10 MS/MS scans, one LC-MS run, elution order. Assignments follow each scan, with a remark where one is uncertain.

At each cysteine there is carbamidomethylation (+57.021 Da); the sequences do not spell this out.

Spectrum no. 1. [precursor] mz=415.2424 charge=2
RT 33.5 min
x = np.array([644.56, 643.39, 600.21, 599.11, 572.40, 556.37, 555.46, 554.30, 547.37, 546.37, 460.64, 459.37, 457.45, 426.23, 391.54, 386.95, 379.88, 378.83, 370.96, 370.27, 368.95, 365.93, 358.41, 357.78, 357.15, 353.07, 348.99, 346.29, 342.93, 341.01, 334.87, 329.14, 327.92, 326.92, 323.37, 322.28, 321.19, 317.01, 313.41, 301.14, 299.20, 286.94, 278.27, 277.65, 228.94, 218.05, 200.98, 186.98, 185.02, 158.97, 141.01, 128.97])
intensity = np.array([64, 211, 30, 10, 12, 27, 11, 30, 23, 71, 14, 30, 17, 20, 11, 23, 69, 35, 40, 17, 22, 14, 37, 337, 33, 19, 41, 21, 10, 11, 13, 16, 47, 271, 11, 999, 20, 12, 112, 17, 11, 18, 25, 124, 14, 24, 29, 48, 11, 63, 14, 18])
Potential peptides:
* DAPSLKKA, confident, 98%
Modified residues: none | Formula: C36H64N10O12 | Monoisotopic mass: 828.4705 Da | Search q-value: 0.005 | Precursor neutral mass: 828.470 Da
Assignments:
158.97,a2
186.98,b2
200.98,y2-NH3
218.05,y2
313.41,y6-H2O^2+
322.28,y6^2+
346.29,y3
357.78,y7^2+
459.37,y4
546.37,y5
547.37,y5 iso1
643.39,y6
644.56,y6 iso1

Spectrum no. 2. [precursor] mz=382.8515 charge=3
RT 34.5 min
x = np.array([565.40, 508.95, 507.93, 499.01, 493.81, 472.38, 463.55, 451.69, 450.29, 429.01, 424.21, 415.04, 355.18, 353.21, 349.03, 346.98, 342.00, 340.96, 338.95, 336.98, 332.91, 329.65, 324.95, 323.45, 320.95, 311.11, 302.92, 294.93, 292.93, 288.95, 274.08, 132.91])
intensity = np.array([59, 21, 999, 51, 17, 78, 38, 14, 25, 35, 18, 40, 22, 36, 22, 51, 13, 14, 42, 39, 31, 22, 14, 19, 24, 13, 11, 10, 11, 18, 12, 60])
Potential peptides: unidentified
Precursor neutral mass: 1145.533 Da

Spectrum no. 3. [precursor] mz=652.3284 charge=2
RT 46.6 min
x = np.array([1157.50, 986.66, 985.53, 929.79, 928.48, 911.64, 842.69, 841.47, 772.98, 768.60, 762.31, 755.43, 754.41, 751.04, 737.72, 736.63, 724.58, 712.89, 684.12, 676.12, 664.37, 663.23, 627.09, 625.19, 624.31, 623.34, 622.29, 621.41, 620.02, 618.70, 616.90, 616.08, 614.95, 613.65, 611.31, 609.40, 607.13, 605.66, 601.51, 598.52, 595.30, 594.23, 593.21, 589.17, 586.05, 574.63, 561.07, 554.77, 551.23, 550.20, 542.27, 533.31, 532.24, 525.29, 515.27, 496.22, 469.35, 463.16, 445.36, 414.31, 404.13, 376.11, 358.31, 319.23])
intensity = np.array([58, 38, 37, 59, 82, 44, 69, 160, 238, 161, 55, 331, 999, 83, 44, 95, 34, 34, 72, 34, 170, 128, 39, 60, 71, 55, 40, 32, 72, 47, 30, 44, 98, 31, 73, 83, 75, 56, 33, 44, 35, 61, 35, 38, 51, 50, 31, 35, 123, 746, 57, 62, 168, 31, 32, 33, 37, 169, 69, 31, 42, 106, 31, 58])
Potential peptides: unidentified
Precursor neutral mass: 1302.642 Da

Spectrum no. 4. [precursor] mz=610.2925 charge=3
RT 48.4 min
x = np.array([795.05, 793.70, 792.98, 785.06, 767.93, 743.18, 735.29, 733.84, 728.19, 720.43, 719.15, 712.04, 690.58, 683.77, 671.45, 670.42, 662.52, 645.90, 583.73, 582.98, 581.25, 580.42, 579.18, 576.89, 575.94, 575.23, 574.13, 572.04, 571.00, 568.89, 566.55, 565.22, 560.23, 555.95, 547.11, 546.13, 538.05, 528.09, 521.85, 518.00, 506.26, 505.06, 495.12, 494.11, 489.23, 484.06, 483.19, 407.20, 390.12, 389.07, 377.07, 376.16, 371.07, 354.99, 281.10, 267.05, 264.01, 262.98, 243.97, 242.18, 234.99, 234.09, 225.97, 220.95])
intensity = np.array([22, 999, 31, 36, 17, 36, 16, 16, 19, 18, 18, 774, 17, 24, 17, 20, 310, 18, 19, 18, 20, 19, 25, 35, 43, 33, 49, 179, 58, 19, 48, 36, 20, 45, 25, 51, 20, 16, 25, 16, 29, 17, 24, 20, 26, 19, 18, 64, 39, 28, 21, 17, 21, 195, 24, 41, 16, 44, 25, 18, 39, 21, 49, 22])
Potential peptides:
* DKYVMPREQYENRT, fairly confident, 90%
Modified residues: none | Formula: C78H121N23O26S | Monoisotopic mass: 1827.8574 Da | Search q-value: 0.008 | From protein: Cell polarity protein alp11 (alp11, Q10235) | Species: Schizosaccharomyces pombe | Precursor neutral mass: 1827.856 Da
Assignments:
407.20,b3
489.23,b4-NH3
506.26,b4
572.04,y13^3+
662.52,y10^2+
712.04,y11^2+
793.70,y12^2+

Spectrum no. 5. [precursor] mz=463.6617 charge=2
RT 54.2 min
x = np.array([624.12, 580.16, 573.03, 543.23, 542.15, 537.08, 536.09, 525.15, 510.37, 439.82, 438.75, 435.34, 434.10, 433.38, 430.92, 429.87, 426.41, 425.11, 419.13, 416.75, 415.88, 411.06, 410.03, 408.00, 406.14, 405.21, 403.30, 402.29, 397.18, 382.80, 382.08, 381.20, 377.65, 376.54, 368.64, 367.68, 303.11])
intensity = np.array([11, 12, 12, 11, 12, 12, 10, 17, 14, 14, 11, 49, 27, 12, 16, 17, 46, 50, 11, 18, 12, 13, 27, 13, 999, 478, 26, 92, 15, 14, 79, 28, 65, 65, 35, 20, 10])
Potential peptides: none found
Precursor neutral mass: 925.309 Da

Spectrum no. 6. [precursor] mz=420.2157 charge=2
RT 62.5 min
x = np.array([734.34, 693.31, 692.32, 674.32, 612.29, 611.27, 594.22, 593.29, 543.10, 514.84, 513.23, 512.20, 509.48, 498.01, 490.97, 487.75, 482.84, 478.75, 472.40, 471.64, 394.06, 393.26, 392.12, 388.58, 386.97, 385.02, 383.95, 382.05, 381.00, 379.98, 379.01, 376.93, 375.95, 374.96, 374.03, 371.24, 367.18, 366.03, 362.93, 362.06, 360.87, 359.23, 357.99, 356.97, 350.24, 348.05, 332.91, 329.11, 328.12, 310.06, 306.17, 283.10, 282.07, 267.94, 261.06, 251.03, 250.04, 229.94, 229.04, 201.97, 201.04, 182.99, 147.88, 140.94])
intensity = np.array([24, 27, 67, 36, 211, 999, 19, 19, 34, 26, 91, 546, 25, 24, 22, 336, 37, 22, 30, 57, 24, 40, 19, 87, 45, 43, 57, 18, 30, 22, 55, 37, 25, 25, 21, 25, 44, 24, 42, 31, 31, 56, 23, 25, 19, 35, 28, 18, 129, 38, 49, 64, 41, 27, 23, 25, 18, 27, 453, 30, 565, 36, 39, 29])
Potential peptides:
* DLVNHLE, fairly confident, 90%
Modified residues: none | Formula: C36H58N10O13 | Monoisotopic mass: 838.4185 Da | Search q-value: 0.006 | From protein: ATP phosphoribosyltransferase (his1, P40373) | Species: Schizosaccharomyces pombe | Precursor neutral mass: 838.417 Da
Assignments:
201.04,a2
229.04,b2
261.06,y2
310.06,b3-H2O
328.12,b3
512.20,y4
513.23,y4 iso1
593.29,y5-H2O
594.22,y5-NH3
611.27,y5
612.29,y5 iso1
674.32,b6-H2O
692.32,b6
693.31,b6 iso1

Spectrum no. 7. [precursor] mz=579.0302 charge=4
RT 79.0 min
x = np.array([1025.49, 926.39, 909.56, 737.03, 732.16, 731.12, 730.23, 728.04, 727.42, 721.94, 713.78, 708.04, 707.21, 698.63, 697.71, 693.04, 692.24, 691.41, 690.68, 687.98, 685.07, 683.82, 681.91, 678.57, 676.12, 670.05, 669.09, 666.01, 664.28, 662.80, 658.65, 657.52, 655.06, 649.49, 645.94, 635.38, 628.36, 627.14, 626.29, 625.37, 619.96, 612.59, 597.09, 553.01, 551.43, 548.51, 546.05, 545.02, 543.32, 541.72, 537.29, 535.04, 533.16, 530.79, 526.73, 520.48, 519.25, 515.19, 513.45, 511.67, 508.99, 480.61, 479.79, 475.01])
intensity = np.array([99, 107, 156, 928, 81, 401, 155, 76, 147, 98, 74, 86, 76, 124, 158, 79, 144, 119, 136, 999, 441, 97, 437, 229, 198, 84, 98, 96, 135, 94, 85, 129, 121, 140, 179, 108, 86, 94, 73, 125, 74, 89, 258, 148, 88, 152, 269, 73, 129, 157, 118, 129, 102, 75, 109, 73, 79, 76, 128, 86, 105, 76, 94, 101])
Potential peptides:
* DKPMKGWDERMKETVASAFS, fairly confident, 85%
* something unlisted, doubtful, 15%
Modified residues: none | Formula: C100H157N27O32S2 | Monoisotopic mass: 2312.0929 Da | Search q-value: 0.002 | From protein: Eukaryotic translation initiation factor 4 gamma (tif471, Q10475) | Species: Schizosaccharomyces pombe | Precursor neutral mass: 2312.092 Da
Assignments:
479.79,b8^2+
678.57,y12^2+
687.98,b11^2+
737.03,b19^3+

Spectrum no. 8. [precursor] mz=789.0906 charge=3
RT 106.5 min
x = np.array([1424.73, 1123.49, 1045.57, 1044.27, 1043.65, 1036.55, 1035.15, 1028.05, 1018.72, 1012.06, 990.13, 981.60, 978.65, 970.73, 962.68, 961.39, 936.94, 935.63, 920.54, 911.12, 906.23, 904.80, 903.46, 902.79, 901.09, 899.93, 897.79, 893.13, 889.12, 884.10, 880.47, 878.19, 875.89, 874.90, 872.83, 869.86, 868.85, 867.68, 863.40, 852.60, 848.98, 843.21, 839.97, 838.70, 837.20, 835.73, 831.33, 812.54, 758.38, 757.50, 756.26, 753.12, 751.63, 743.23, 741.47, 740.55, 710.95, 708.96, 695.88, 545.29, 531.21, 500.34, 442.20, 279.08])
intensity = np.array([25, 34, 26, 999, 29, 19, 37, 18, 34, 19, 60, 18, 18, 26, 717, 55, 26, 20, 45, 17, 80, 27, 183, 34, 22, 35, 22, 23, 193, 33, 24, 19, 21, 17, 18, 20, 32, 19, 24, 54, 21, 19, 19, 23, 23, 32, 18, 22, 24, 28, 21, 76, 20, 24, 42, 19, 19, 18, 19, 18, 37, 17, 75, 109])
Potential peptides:
* DSAIIGPWKSGTTLRNLIYPY, fairly confident, 90%
Modified residues: none | Formula: C110H169N27O31 | Monoisotopic mass: 2364.2478 Da | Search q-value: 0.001 | From protein: Cell wall alpha-1,3-glucan synthase ags1 (ags1, Q9USK8) | Species: Schizosaccharomyces pombe | Precursor neutral mass: 2364.250 Da
Assignments:
279.08,y2
442.20,y3
906.23,b17^2+
920.54,y7-H2O
962.68,b18^2+
990.13,y17^2+
1044.27,b19^2+

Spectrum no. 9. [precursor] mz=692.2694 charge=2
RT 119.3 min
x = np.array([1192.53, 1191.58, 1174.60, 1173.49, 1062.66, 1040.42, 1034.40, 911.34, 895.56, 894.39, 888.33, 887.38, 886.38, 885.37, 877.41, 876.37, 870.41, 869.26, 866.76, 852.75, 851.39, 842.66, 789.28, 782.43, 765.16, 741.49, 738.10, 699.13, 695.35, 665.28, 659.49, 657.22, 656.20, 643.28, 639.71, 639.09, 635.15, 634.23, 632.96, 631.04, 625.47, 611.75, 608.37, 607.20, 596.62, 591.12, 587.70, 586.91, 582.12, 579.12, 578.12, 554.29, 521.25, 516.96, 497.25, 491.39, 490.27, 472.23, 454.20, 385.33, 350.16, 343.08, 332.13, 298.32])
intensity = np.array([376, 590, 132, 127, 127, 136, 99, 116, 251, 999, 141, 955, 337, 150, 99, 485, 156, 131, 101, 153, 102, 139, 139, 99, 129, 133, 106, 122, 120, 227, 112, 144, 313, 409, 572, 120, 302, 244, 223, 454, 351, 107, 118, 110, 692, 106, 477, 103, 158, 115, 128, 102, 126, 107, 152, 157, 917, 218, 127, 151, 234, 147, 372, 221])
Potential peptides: unidentified
Precursor neutral mass: 1382.524 Da

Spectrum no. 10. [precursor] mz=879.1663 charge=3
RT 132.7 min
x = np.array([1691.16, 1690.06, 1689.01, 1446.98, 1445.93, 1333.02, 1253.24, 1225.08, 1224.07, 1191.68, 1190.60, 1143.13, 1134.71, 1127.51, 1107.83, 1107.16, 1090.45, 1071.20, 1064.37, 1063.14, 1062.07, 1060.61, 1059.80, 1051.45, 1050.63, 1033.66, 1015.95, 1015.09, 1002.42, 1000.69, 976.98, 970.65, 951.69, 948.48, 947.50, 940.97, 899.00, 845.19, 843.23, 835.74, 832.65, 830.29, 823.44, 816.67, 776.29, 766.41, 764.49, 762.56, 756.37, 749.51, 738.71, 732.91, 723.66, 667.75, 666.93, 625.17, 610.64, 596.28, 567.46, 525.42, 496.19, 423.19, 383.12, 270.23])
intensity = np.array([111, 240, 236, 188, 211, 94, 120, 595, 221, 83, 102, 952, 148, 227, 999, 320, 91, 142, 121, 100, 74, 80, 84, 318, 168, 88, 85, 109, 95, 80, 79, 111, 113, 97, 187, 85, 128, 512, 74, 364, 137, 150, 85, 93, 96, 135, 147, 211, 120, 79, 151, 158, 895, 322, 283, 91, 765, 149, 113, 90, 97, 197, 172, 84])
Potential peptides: unidentified
Precursor neutral mass: 2634.477 Da

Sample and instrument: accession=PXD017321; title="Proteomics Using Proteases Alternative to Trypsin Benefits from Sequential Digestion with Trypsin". The sample material stems from Schizosaccharomyces pombe OY26. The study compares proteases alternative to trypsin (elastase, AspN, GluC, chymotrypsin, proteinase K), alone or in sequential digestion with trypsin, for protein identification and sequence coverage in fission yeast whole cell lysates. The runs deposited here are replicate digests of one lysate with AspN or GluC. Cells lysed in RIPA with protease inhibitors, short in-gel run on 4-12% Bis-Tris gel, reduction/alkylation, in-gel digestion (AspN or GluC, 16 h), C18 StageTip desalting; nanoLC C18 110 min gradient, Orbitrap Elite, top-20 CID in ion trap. The digestion used Asp-N. Spectra were recorded on LTQ Orbitrap Elite using CID fragmentation. Fragments were measured at unit resolution, so match them within 0.5 m/z.